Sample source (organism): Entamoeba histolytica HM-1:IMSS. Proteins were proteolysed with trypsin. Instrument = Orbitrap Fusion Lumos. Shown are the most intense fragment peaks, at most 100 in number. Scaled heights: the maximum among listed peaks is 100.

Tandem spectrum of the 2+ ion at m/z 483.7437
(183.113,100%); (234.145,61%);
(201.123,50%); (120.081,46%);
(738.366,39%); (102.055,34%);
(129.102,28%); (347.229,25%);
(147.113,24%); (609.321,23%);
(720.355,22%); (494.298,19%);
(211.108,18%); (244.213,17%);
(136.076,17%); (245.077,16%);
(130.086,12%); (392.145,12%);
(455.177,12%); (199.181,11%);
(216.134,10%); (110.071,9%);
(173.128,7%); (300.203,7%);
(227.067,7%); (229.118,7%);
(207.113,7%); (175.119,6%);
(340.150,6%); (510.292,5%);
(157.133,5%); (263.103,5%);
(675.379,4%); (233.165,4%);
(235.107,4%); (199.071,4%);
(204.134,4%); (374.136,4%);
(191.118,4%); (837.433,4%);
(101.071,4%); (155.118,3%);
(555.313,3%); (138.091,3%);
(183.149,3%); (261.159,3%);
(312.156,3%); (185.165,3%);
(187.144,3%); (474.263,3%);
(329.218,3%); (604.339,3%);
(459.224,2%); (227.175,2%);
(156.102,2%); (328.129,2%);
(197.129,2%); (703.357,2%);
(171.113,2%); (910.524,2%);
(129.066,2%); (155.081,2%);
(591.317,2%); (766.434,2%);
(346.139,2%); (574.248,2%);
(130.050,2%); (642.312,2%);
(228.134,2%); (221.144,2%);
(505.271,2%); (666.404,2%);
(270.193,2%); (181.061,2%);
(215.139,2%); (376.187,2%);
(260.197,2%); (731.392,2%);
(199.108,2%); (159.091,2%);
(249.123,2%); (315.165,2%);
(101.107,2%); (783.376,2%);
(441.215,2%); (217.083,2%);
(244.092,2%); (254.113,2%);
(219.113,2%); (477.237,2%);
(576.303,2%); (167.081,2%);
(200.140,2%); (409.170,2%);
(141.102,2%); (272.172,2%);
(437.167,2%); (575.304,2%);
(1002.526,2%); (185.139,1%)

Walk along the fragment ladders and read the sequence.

The 2+ precursor ion, m/z 483.7437, has neutral mass 965.473 Da.

y series, C-terminal residue first, counted from water plus a proton (19.018):
y1 147.113: +128.095 = K
y2 234.145: +87.032 = S
y3 347.229: +113.084 = L/I
y4 494.298: +147.069 = F
y5 609.321: +115.023 = D
y6 738.366: +129.045 = E
y7 837.433: +99.067 = V
What remains between the final y ion and the whole peptide (MH+)? 129.05 = E

For the matched peptide, EVEDFLSK, the calculated mass is 965.471 Da. These steps cannot tell L from I.

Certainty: confident
Fragment matches:
m/z 147.113: y1
m/z 234.145: y2
m/z 347.229: y3
m/z 494.298: y4
m/z 609.321: y5
m/z 738.366: y6
m/z 837.433: y7
m/z 229.118: b2
m/z 129.102: y1-H2O
m/z 130.086: y1-NH3
m/z 216.134: y2-H2O
m/z 329.218: y3-H2O
m/z 591.317: y5-H2O
m/z 720.355: y6-H2O
m/z 211.108: b2-H2O
m/z 340.150: b3-H2O
m/z 455.177: b4-H2O
m/z 102.055: a1
m/z 201.123: a2
m/z 217.083: int(ED-CO)
m/z 227.067: int(ED-H2O)
m/z 233.165: int(FL-CO)
m/z 235.107: int(DF-CO)
m/z 245.077: int(ED)
m/z 261.159: int(FL)
m/z 263.103: int(DF)
m/z 374.136: int(EDF-H2O)
m/z 376.187: int(DFL)
m/z 392.145: int(EDF)
m/z 101.107: Imm-K
m/z 120.081: Imm-F